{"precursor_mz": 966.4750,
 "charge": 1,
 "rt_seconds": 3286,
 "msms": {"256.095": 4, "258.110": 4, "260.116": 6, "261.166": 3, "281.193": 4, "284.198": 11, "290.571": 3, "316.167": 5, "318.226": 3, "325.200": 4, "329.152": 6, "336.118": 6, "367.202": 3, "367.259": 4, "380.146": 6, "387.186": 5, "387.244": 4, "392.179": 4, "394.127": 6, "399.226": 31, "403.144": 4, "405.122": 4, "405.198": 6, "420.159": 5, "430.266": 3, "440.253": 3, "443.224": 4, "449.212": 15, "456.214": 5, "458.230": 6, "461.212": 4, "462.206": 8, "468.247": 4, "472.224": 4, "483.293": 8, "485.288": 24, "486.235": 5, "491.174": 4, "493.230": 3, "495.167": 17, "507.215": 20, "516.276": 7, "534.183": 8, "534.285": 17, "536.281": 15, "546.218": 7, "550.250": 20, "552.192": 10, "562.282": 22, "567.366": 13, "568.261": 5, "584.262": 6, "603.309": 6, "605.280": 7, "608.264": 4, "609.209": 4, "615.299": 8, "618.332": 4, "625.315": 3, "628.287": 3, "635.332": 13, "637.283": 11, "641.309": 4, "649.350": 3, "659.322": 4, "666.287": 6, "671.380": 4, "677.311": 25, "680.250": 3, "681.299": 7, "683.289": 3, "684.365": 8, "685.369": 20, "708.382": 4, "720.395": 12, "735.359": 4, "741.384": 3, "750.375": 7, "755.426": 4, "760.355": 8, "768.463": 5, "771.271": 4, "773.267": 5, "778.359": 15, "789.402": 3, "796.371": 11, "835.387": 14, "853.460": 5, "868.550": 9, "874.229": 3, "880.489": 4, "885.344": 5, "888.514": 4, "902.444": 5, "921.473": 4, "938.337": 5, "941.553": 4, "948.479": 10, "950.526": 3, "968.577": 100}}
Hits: {"GLIDYDTGI": "very strong, 99%"}
Modifications: none
Molecular formula: C43H67N9O16
Calculated mass: 965.4706 Da
Mass error: -3.0 ppm
Explained intensity: 32%
Cleavages seen: 7 of 8
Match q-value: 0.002
Protein match: Dystonin (DST, Q03001)
Order not shown by the fragments: G1-L2
Labelled peaks:
399.226 b4
677.311 b6
562.282 b5
507.215 int. IDYD
550.250 y5-H2O
534.285 a5
495.167 int. DYDT
778.359 b7
835.387 b8
284.198 b3
796.371 y7
948.479 prec-H2O
760.355 b7-H2O
750.375 a7
394.127 int. DYD
380.146 int. YDT
405.198 y4
568.261 y5
387.186 y4-H2O
392.179 int. IDY
683.289 y6

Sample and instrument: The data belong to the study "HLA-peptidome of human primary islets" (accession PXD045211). Sample species: Homo sapiens. Enzyme: none (no digestion step). Note that the instrument was timsTOF SCP.